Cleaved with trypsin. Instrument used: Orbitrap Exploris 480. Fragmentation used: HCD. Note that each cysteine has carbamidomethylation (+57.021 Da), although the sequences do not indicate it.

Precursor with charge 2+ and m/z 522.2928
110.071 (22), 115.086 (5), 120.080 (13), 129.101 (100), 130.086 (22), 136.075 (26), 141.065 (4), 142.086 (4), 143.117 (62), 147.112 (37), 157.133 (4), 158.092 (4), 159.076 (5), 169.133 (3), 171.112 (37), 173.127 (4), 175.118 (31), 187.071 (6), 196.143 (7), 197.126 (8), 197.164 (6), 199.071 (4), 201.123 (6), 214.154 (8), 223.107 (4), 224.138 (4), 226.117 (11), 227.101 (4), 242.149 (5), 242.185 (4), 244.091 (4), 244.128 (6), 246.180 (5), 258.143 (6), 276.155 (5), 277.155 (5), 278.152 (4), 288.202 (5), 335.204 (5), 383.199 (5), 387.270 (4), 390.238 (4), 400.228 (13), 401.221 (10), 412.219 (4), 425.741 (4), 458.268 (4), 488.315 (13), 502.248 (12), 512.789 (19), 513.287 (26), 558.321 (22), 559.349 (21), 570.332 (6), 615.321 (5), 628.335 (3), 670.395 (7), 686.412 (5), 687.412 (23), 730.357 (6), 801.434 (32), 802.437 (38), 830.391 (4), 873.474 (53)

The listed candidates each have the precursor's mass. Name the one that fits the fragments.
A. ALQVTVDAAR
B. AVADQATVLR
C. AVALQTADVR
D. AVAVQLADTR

B. Matched b and y fragment ions: 1 for A, 10 for B, 5 for C and 5 for D.

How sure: confident, 99%
Peaks accounted for: 143.12 [a2], 873.47 [y8], 802.44 [y7], 171.11 [b2], 175.12 [y1], 513.29 [precursor-H2O++], 687.41 [y6], 559.35 [y5], 488.32 [y4], 214.15 [a3], 201.12 [internal-TV], 187.07 [internal-AD], 288.20 [y2], 242.15 [b3], 159.08 [internal-AD-CO], 335.20 [y6-H2O++], 158.09 [y1-NH3], 244.09 [internal-DQ], 387.27 [y3], 173.13 [internal-TV-CO], 224.14 [b3-H2O]